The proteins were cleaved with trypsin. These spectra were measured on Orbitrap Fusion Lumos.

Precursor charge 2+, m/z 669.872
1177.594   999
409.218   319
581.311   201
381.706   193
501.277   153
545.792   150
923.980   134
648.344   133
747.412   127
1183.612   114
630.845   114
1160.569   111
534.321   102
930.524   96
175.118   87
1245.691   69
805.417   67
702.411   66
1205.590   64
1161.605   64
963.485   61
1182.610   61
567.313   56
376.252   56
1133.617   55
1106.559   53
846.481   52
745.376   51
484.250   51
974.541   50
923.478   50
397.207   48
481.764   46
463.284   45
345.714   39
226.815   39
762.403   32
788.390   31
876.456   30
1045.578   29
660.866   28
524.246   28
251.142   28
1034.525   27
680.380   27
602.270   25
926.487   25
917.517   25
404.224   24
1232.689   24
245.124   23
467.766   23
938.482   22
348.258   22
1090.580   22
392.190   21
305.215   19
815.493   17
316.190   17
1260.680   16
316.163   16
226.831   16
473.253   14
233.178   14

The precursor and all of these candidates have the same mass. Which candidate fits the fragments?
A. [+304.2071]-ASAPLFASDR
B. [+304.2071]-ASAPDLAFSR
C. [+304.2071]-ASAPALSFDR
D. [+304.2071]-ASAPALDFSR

D.

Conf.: 0.99
Labelled peaks: 175.118 (y1), 409.218 (y3), 524.246 (y4), 805.417 (y7), 876.456 (y8), 963.485 (y9), 376.252 (b1), 463.284 (b2), 534.321 (b3), 702.411 (b5), 815.493 (b6), 930.524 (b7), 245.124 (y2-17), 392.190 (y3-17), 788.390 (y7-17), 348.258 (a1), 660.866 (precursor-18(2+)), 397.207 (int(PALD)), 305.215 (tag ion)